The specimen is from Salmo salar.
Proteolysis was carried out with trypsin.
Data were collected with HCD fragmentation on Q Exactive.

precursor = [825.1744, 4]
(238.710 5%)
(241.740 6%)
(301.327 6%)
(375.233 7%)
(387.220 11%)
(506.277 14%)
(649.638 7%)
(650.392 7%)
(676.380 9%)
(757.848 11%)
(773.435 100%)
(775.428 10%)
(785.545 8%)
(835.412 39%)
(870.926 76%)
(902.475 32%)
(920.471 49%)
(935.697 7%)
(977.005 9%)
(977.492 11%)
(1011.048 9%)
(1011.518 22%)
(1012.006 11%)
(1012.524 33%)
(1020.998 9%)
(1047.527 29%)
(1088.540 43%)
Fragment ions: y7 = 773.435, b16^2 = 870.926, b17^2 = 920.471, y10 = 1088.540, b15^2 = 835.412, y21-H2O^2 = 1012.524, y8 = 902.475, b20-NH3^2 = 1047.527, b19-H2O^2 = 1011.518, y4 = 506.277, b19-NH3^2 = 1012.006, y7^2 = 387.220, y6 = 676.380, b18^2 = 977.005, y3 = 375.233
What it could be:
* IITVEDHYREGGLGEAVLSAVGEEPGIMVTR: 0.90
Modifications: none; Molecular formula: C143H233N39O48S; Explained intensity: 83%; Bond coverage: 10 of 30; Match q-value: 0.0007; Protein match: Transketolase (TKT, B5X4R7); Protein positions: 560-590; Organism: Salmo salar; Observed mass: 3296.668 Da